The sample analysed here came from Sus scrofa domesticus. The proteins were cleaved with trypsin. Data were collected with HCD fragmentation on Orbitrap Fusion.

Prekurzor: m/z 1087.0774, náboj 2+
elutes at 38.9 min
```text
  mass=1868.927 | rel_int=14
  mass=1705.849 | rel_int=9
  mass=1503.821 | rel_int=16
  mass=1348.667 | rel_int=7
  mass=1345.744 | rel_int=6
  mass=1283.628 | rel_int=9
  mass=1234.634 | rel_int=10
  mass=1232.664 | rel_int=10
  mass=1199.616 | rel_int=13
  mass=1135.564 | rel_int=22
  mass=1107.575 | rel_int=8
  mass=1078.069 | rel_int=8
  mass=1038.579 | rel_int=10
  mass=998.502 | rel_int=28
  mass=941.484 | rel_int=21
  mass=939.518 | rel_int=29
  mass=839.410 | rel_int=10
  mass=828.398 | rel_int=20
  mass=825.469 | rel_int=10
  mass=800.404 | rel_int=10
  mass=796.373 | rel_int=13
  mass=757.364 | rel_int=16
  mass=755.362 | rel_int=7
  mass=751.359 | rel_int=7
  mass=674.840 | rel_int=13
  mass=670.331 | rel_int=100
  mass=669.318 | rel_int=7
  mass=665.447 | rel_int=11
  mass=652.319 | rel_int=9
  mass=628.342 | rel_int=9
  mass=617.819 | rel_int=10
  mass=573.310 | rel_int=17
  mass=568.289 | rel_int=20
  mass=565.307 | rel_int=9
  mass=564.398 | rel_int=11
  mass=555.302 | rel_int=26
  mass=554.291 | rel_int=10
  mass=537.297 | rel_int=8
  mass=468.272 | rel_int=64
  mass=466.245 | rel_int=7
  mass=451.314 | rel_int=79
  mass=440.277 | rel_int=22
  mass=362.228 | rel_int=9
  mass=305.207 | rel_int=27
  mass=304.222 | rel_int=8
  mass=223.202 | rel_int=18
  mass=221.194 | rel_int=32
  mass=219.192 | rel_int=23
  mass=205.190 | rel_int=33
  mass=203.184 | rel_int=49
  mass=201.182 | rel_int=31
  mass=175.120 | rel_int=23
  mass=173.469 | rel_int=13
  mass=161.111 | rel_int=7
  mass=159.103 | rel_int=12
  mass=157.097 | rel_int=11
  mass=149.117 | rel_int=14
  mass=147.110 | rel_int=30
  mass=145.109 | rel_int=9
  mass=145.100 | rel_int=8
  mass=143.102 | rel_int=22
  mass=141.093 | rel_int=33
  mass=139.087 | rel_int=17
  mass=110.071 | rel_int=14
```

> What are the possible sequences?
(itraq8)-YSN(deam)SALGHVNC(cam)TIK(itraq8)
Probability: 99%

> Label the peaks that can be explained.
451.31,y1
564.40,y2
665.45,y3
825.47,y4
939.52,y5
1038.58,y6
1232.66,y8
1345.74,y9
1503.82,y11
468.27,b1
555.30,b2
670.33,b3
757.36,b4
828.40,b5
941.48,b6
998.50,b7
1135.56,b8
568.29,b8++
1234.63,b9
617.82,b9++
1348.67,b10
674.84,b10++
537.30,b2-H2O
652.32,b3-H2O
796.37,b12-H2O++
440.28,a1
800.40,a5
1078.07,p-H2O++
110.07,immonium H

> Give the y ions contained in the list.
y1, y2, y3, y4, y5, y6, y8, y9 and y11.

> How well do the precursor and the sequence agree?
Calc. m/z 1087.0802, error -2.6 ppm.

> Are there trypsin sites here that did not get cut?
No site was missed.